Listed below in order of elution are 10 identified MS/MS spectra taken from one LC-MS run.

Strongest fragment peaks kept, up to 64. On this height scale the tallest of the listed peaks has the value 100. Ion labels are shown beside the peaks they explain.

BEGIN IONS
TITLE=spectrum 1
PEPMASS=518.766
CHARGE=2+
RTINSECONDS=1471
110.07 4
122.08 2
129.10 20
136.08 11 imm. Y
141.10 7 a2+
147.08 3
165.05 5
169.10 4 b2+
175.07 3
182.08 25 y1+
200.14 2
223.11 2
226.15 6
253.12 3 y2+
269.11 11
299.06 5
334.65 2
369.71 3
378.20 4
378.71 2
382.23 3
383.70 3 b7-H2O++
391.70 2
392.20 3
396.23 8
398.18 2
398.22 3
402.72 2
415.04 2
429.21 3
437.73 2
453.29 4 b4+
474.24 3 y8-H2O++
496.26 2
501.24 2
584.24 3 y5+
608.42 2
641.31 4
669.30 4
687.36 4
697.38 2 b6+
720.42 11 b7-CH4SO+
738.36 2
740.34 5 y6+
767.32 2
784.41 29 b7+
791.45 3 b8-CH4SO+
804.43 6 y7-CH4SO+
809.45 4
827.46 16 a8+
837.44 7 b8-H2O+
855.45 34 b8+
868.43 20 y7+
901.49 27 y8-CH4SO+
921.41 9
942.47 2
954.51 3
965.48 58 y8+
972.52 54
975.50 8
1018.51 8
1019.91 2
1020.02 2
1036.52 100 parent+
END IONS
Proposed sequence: APKRPM(ox)SAY 0.99
Calculated mass: 1035.5172 Da
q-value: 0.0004
Stretches of unproven order: P5-M6

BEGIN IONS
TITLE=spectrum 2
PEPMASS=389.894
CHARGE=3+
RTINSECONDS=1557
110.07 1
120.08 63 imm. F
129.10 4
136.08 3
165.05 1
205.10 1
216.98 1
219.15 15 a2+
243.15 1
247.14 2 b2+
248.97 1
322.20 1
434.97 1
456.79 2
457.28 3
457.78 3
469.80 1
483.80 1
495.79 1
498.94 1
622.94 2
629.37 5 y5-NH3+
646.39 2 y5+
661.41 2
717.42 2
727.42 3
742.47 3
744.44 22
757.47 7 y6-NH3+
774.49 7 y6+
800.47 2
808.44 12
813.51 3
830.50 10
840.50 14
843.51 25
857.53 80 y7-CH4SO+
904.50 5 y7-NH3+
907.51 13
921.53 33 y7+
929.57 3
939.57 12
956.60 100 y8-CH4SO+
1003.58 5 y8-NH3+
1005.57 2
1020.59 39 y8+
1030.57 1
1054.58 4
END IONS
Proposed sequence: FVM(ox)KTRRTL 0.99
Calculated mass: 1166.6594 Da
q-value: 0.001
Stretches of unproven order: T5-L9

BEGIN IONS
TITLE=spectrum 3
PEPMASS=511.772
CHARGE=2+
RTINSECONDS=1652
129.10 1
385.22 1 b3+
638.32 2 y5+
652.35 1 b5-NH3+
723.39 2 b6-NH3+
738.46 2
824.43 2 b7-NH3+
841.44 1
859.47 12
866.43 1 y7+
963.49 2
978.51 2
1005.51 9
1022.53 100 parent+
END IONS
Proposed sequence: RLDRQATY 0.90
Calculated mass: 1021.5305 Da
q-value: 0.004
Stretches of unproven order: L2-D3, R4-Y8

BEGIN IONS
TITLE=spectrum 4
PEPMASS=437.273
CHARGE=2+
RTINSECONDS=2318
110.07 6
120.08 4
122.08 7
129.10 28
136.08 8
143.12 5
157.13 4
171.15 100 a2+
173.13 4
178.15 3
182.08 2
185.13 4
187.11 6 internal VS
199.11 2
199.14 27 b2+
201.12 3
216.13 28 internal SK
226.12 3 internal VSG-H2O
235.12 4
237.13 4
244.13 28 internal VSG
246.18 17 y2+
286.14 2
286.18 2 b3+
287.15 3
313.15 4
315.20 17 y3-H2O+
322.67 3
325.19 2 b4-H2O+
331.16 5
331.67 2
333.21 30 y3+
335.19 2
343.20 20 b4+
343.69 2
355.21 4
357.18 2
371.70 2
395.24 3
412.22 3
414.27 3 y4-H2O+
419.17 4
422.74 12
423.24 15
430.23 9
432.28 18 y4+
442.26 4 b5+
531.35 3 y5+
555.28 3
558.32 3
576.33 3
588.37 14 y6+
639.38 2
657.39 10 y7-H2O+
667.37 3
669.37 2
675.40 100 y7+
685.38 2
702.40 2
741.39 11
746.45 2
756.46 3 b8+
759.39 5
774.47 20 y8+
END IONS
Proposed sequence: VVSGVVSKV 0.99
Calculated mass: 872.5331 Da
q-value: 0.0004
Stretches of unproven order: none

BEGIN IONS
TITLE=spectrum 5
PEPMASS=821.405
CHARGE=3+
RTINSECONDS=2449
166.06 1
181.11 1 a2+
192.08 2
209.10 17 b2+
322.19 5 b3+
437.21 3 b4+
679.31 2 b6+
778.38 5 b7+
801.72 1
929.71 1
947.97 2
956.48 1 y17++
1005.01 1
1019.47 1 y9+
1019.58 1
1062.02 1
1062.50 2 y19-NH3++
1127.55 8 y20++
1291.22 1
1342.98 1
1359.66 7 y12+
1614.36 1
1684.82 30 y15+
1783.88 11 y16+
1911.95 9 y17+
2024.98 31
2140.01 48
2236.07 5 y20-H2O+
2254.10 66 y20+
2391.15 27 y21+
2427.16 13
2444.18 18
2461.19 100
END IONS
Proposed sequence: AHLDNQVPVESPRAISRTNEND 0.90
Calculated mass: 2461.1946 Da
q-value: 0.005
Stretches of unproven order: P8-E10, S11-R13, A14-D22

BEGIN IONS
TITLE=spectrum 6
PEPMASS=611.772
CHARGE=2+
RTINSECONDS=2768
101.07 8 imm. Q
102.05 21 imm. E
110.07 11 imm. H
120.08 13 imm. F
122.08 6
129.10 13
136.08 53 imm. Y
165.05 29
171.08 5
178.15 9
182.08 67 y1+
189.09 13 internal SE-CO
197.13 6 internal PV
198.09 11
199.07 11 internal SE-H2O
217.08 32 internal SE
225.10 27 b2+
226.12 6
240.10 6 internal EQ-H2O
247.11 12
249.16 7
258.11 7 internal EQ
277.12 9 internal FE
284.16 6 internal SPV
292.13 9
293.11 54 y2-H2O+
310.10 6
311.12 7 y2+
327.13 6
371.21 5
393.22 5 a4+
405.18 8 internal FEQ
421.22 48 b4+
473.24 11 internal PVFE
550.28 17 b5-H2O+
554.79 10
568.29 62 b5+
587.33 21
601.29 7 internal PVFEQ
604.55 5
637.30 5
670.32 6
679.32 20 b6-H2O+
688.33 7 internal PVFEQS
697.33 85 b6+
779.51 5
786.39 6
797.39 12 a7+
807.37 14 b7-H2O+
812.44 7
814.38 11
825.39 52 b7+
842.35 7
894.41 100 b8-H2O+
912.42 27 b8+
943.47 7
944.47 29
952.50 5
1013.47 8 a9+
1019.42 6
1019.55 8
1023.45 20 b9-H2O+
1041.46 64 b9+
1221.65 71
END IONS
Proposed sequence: HSPVFEQSEY 0.99
Calculated mass: 1221.5302 Da
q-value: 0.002
Stretches of unproven order: H1-S2, P3-V4

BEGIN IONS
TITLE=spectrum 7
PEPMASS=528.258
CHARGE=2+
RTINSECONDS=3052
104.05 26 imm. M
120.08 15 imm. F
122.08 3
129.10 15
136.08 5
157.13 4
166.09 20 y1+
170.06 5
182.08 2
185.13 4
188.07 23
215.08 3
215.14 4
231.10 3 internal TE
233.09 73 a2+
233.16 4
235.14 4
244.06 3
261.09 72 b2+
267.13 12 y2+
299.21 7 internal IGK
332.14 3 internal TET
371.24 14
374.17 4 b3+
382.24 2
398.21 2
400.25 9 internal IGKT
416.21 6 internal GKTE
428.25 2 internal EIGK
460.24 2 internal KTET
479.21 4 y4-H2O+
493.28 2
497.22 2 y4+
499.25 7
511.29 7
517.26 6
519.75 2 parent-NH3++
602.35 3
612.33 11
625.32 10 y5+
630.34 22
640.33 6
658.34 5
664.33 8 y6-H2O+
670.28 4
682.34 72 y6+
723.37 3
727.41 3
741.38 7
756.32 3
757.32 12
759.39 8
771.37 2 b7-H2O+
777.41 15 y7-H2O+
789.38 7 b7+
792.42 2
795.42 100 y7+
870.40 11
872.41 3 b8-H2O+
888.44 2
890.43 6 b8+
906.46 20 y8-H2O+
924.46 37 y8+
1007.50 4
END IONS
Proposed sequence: MEIGKTETF 0.99
Calculated mass: 1054.5005 Da
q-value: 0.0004
Stretches of unproven order: T6-E7

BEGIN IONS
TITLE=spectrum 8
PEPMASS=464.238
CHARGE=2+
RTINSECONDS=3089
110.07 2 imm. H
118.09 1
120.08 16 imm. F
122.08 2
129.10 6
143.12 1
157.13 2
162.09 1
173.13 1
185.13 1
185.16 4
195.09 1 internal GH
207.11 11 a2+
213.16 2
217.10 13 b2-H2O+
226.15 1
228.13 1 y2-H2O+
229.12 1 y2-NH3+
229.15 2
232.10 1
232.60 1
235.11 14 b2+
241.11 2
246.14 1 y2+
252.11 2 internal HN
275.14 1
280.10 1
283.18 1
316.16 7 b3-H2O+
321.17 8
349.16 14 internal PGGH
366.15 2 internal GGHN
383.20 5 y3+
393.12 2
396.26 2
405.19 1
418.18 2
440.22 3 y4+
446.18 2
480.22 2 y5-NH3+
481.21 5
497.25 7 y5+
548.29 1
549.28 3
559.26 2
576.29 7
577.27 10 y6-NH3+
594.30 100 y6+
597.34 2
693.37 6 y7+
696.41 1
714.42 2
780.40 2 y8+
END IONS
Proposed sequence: FSVPGGHNL 0.99
Calculated mass: 926.4610 Da
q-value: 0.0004
Stretches of unproven order: N8-L9

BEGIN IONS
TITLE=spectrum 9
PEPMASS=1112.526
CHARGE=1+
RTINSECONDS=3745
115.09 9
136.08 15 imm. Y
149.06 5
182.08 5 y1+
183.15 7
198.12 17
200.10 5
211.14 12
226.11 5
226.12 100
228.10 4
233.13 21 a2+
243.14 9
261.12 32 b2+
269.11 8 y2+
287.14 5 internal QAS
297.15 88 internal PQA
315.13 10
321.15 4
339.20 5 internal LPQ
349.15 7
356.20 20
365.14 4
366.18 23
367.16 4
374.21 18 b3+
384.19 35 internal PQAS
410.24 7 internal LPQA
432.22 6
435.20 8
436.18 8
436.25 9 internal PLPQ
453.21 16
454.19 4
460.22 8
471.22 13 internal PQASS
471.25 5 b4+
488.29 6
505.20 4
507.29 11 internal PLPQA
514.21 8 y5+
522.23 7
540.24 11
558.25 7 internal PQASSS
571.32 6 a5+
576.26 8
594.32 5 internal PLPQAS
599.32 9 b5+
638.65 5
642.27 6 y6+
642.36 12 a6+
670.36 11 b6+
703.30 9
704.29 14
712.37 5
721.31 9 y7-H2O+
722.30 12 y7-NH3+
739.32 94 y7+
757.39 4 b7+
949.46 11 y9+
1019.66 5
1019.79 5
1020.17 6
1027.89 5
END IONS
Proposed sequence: YPLPQASSSY 0.99
Calculated mass: 1111.5186 Da
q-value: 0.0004
Stretches of unproven order: none

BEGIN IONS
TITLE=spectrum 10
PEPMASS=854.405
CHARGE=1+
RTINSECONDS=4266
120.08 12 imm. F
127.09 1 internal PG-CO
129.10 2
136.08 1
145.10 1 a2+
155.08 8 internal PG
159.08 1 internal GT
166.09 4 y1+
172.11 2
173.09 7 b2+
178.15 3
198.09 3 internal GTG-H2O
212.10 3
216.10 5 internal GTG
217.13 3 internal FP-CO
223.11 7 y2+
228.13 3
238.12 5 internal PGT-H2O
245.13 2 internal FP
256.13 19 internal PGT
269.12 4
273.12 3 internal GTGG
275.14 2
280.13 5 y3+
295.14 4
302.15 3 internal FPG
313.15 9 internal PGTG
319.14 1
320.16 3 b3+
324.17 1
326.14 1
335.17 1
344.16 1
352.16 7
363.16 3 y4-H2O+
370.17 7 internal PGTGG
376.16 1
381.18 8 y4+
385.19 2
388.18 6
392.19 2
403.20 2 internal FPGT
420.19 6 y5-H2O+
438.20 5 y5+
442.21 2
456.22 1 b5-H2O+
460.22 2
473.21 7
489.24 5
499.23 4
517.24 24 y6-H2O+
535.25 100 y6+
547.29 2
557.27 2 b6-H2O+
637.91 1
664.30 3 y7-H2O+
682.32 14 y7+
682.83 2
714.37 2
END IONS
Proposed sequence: TAFPGTGGF 0.99
Calculated mass: 853.3970 Da
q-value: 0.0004
Stretches of unproven order: T1-A2

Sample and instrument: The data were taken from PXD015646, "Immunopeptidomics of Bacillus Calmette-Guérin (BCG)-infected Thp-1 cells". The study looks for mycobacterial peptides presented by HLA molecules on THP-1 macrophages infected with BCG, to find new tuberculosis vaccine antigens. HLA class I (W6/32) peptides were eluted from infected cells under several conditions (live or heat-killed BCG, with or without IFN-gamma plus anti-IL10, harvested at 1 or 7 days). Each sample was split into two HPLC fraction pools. Experimental condition: organism: Homo sapiens infected with Mycobacterium bovis BCG; strain: THP-1; material: macrophage-like cells (PMA-differentiated); treatment: infection with BCG-GFP; extract: HLA class I-bound peptides (W6/32 immunoprecipitation); fraction: pooled odd HPLC fractions. Digestion: none; peptides measured without protease treatment. Instrument of acquisition: Orbitrap Fusion Lumos.